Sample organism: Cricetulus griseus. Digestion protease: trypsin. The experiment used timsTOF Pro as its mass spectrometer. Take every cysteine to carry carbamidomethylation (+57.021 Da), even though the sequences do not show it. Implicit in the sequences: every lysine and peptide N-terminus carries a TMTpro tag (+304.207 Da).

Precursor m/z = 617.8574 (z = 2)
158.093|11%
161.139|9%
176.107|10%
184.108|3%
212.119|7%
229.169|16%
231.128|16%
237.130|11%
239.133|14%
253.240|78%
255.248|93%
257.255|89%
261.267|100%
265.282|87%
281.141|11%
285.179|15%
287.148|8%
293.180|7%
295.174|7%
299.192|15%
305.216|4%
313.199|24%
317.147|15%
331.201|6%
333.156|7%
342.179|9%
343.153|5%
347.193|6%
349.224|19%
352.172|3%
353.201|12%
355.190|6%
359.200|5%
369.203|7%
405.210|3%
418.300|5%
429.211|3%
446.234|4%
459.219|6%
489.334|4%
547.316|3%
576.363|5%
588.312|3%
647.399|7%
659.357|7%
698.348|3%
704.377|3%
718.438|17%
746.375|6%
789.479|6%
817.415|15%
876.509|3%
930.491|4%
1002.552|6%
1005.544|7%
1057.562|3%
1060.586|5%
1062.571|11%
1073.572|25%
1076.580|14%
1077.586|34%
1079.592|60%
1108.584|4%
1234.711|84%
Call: LASAAASPSR
Estimated confidence: 0.90
Chemical formula: C46[13C]7H92N14[15N]2O17
Error: +0.0 ppm
Matched intensity: 18%
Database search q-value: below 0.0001
Neutral mass: 1233.700 Da
Stretches of unproven order: P8-S9
What each peak is: 158.093 y1-NH3, 305.216 intact tag, 342.179 y3-NH3, 359.200 y3, 418.300 b1, 429.211 y4-NH3, 446.234 y4, 489.334 b2, 576.363 b3, 588.312 y6, 647.399 b4, 659.357 y7, 718.438 b5, 746.375 y8, 789.479 b6, 817.415 y9, 876.509 b7, 1060.586 b9, 1234.711 precursor